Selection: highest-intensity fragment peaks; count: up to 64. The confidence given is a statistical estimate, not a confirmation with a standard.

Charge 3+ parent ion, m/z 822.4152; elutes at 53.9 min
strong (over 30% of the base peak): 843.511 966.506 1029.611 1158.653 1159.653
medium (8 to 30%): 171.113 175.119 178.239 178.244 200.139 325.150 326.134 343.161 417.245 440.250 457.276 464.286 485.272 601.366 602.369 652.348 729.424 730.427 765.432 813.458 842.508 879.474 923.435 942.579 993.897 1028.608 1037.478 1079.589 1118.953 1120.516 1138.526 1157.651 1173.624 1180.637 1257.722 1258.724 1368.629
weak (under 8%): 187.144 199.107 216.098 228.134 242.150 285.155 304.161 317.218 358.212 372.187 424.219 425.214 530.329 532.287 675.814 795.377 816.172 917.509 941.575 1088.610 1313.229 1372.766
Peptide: [Carbamyl]-LQPHEFQGGTFTISNLGMFGIK
Confidence: 55%
Ions assigned:
317.22,y3+
464.29,y4+
652.35,y6+
765.43,y7+
879.47,y8+
966.51,y9+
1079.59,y10+
1180.64,y11+
285.16,b2+
795.38,b6+
923.44,b7+
1037.48,b9+
1138.53,b10+
1120.52,b10-H2O+
1368.63,b12-H2O+
216.10,internal GGT
372.19,internal SNLG

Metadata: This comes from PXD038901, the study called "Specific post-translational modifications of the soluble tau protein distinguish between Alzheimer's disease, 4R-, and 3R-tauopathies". Derived from Homo sapiens. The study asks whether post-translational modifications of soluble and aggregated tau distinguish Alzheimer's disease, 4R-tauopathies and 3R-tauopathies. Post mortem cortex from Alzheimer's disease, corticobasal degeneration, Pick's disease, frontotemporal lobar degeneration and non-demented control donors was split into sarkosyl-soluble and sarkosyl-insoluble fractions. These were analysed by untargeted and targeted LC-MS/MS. The sample: material: post mortem brain cortex. Proteolysis: trypsin. Instrument and fragmentation method: Orbitrap Fusion Lumos, HCD.